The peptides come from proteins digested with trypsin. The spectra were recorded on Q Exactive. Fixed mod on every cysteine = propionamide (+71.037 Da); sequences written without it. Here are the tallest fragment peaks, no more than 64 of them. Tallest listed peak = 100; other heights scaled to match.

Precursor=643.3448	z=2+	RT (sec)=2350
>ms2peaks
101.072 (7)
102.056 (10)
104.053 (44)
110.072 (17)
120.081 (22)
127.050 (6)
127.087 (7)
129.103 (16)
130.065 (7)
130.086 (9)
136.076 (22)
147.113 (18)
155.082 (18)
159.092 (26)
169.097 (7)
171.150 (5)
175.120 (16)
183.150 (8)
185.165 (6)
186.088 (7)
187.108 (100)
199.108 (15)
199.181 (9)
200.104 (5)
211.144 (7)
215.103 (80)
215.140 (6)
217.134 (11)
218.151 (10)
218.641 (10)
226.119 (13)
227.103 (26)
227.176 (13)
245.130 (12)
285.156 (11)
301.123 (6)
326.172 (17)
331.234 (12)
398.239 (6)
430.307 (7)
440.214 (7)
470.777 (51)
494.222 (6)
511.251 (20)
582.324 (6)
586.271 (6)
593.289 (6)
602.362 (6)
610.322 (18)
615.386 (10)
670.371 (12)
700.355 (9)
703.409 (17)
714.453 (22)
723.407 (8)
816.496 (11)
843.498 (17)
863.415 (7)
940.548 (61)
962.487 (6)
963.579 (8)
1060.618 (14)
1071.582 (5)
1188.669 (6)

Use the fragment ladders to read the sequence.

Neutral mass 1284.675 Da (precursor m/z 643.3448, 2+).

Start at 19.018 (water plus a proton) and follow the y series from the C-terminus:
y1 147.113: +128.095 = K
y2 218.151: +71.038 = A
y3 331.234: +113.083 = L/I
y4 430.307: +99.073 = V
y6 615.386: +185.079 = tentatively A + N, or G + Q, order unknown
y7 714.453: +99.067 = V
y8 843.498: +129.045 = E
y9 940.548: +97.050 = P
y10 1071.582: +131.034 = M
Going from the last y ion to the whole peptide (MH+): 214.10 = tentatively D + V, order unknown

Partial sequence: (214.10 Da)MPEV(185.079 Da)VLAK. Each L may be isoleucine.

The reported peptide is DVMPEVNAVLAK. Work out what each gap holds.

214.10 Da is DV, whose residues add up to 214.095.
185.079 Da is NA, whose residues add up to 185.080.
Whole peptide: calculated 1284.675 Da, measured 1284.675.

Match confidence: 99%
Ion assignments:
mz,ion
102.056,imm. E
104.053,imm. M
129.103,y1-H2O
130.086,y1-NH3
147.113,y1
186.088,internal NA
187.108,a2
199.108,internal PE-CO
215.103,b2
218.151,y2
227.103,internal PE
285.156,internal VNA
326.172,internal PEV
331.234,y3
398.239,internal NAVL
430.307,y4
440.214,internal PEVN
470.777,y9^2+
511.251,internal PEVNA
610.322,internal PEVNAV
615.386,y6
714.453,y7
843.498,y8
940.548,y9
1071.582,y10